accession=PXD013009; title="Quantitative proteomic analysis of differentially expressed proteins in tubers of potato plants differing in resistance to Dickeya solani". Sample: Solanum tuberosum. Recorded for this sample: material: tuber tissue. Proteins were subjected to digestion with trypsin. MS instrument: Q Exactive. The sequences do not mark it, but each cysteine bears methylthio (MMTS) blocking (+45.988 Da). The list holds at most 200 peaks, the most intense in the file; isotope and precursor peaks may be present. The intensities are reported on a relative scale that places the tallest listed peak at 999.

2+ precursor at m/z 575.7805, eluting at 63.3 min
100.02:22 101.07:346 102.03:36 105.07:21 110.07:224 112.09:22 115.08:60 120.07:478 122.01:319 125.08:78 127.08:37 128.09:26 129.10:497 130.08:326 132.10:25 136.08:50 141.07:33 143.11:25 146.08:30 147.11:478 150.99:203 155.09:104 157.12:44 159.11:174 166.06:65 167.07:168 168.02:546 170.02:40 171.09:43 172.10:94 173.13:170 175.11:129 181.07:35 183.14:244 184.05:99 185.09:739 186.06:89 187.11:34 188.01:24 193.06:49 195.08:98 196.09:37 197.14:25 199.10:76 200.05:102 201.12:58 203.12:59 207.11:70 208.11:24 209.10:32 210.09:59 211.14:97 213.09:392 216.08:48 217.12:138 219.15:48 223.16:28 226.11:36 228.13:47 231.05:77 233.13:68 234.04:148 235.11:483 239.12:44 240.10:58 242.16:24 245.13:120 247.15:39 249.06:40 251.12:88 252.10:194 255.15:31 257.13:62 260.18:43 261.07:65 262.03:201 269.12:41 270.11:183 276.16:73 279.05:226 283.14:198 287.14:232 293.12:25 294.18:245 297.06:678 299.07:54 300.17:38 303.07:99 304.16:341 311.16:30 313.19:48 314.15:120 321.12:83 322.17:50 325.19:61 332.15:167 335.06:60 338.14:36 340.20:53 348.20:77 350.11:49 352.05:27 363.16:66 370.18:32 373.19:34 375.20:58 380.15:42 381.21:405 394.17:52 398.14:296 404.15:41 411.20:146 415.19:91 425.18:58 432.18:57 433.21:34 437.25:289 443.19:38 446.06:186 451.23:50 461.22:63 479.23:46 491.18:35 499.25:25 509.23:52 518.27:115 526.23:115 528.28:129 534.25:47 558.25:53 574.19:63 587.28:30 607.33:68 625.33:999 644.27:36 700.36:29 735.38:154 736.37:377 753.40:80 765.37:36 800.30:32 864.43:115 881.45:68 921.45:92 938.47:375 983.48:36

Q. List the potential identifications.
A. DPGQQPFSFK - 99%

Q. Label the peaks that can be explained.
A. 147.11 -> y1, 185.09 -> a2, 195.08 -> b2-H2O, 213.09 -> b2, 252.10 -> b3-H2O, 270.11 -> b3, 283.14 -> int. PGQ, 294.18 -> y2, 373.19 -> int. QPF, 380.15 -> b4-H2O, 381.21 -> y3, 411.20 -> int. PGQQ, 461.22 -> y8-NH3 2+, 479.23 -> int. PFSF, 518.27 -> y9 2+, 526.23 -> b5, 528.28 -> y4, 607.33 -> y5-H2O, 625.33 -> y5, 735.38 -> y6-H2O, 736.37 -> y6-NH3, 753.40 -> y6, 864.43 -> y7-NH3, 881.45 -> y7, 921.45 -> y8-NH3, 938.47 -> y8

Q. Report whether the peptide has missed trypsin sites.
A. Missed sites: 0.

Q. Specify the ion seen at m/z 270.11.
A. That peak, m/z 270.11, is b3: the first 3 residues (DPG), charge 1+.

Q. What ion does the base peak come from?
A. m/z 625.33 represents y5, namely the last 5 residues (PFSFK), charge 1+.